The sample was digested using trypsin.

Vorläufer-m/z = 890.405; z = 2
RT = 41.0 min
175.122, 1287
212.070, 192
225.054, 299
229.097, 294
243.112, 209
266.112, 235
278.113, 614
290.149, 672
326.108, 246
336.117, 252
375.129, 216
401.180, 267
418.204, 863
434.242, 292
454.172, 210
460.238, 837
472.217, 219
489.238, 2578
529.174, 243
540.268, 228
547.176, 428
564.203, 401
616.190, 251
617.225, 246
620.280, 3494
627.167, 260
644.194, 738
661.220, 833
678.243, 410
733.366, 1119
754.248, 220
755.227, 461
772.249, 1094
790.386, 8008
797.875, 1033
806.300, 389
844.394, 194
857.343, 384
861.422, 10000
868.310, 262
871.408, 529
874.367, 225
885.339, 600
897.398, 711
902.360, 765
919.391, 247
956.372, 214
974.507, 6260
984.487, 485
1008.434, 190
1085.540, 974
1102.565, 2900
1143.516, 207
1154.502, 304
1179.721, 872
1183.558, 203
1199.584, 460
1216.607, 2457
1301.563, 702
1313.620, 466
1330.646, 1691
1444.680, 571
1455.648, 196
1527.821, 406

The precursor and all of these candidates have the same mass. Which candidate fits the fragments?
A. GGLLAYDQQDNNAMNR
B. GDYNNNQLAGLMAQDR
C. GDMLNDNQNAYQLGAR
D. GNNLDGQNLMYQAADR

GDYNNNQLAGLMAQDR, option B. The number of matched b and y ions is 1 for A, 18 for B, 1 for C and 2 for D.

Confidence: 0.99
Fragment ions: {"y1 +R": 175.12, "y2 +D": 290.15, "y3 +Q": 418.20, "y4 +A": 489.24, "y5 +M": 620.28, "y6 +L": 733.37, "y7 +G": 790.39, "y8 +A": 861.42, "y9 +L": 974.51, "y10 +Q": 1102.57, "y11 +N": 1216.61, "y12 +N": 1330.65, "y13 +N": 1444.68, "b3 +GDY": 336.12, "b5 +NN": 564.20, "b6 +N": 678.24, "b7 +Q": 806.30, "b8 +L": 919.39, "y3-NH3": 401.18, "y4-NH3": 472.22, "y8-NH3": 844.39, "y10-NH3": 1085.54, "y11-NH3": 1199.58, "y12-NH3": 1313.62, "b5-NH3": 547.18, "b6-NH3": 661.22, "b8-NH3": 902.36, "b11-NH3": 1143.52, "int YN": 278.11}